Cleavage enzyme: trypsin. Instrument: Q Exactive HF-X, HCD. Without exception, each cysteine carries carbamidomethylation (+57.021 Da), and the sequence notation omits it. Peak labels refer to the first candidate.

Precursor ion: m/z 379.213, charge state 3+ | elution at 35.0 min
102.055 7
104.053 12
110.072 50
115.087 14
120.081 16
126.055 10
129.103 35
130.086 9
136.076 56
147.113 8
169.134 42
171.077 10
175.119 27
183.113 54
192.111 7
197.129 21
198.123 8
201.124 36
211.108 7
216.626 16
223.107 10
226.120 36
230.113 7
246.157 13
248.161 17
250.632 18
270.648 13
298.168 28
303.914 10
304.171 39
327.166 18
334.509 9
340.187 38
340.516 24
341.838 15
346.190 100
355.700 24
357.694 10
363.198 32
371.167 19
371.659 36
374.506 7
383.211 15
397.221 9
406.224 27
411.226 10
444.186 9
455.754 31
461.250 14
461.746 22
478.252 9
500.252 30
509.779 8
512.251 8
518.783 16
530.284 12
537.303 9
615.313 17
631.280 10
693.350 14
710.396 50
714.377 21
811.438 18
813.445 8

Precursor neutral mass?
The value is 1134.617 Da, the product of (m/z − 1.00728) and 3.

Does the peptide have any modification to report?
No, nothing to report.

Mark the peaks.
110.072 -> imm. H, 169.134 -> a_2, 175.119 -> y_1, 197.129 -> b_2, 250.632 -> y_4²⁺, 298.168 -> y_5-H2O²⁺, 327.166 -> int(PQT), 346.190 -> y_9³⁺, 355.700 -> y_6²⁺, 363.198 -> y_3, 397.221 -> y_7-H2O²⁺, 406.224 -> y_7²⁺, 461.250 -> y_8-H2O²⁺, 461.746 -> y_8-NH3²⁺, 500.252 -> y_4, 509.779 -> y_9-H2O²⁺, 518.783 -> y_9²⁺, 537.303 -> int(PQTPL), 710.396 -> y_6, 811.438 -> y_7

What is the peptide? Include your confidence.
VPQTPLHTSR
Confidence: almost certain
Further peaks fit a co-eluting peptide: EVPVVHTETK, charge 3, m/z 380.21; its peaks: 147.113 -> y_1, 248.161 -> y_2, 478.252 -> y_4, 615.313 -> y_5, 714.377 -> y_6, 813.445 -> y_7